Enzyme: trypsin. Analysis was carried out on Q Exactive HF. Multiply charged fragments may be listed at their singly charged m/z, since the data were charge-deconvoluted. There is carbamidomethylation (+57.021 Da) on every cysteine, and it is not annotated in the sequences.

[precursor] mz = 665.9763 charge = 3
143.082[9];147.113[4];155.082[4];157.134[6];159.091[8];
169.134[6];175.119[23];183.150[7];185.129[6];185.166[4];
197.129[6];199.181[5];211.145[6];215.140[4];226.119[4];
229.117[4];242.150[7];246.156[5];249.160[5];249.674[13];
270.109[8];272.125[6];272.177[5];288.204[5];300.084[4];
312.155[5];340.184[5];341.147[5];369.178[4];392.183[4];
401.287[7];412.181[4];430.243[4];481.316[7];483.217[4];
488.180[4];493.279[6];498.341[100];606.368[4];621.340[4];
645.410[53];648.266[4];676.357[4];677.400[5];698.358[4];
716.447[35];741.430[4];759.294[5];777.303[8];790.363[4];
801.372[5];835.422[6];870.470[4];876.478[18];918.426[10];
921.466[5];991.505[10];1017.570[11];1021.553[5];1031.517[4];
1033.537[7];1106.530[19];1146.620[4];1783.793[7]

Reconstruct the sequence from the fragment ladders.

Given a precursor m/z of 665.9763 and a charge of 3+, the neutral mass equals 1994.907 Da.

The y series is read from the C-terminus and starts from water plus a proton (19.018):
y1 175.119: +156.101 = R
y2 288.204: +113.085 = L/I
y3 401.287: +113.083 = L/I
y4 498.341: +97.054 = P
y5 645.410: +147.069 = F
y6 716.447: +71.037 = A
y7 876.478: +160.031 = C(+57.02)
y8 991.505: +115.027 = D
y9 1106.530: +115.025 = D
End of the y ladder to MH+: 889.38 = residues not identified by this step

b series, read from the N-terminus, beginning at a proton (1.007):
b2 143.082: +142.075 = maybe A + A
b3 272.125: +129.043 = E
b 648.266: +376.141 = residues not identified by this step
b 777.303: +129.037 = E

Across the two ladders, b 777.303 to the complement of y 1106.530: 113.09 = L/I

The steps fix <gap 142.075>E<gap 376.141>ELDDCAFPLLR, where a mass stands for residues that they leave open. Any L could be I.

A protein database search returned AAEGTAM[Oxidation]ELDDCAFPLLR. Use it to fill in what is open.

142.075: AA, 142.074 by calculation
376.141: GTAM[Oxidation], 376.142 by calculation
The peptide's calculated mass is 1994.908 Da.

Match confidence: high, 99%
Assigned peaks: 498.34 y4; 645.41 y5; 716.45 y6; 175.12 y1; 1106.53 y9; 876.48 y7; 249.67 y4++; 918.43 y16-H2O++; 991.51 y8; 143.08 b2; 777.30 b8; 401.29 y3; 481.32 y4-NH3; 183.15 PL-CO internal; 211.15 PL internal; 272.13 b3; 288.20 y2; 759.29 b8-H2O; 483.22 b6-H2O; 229.12 LD internal; 648.27 b7; 412.18 b5-H2O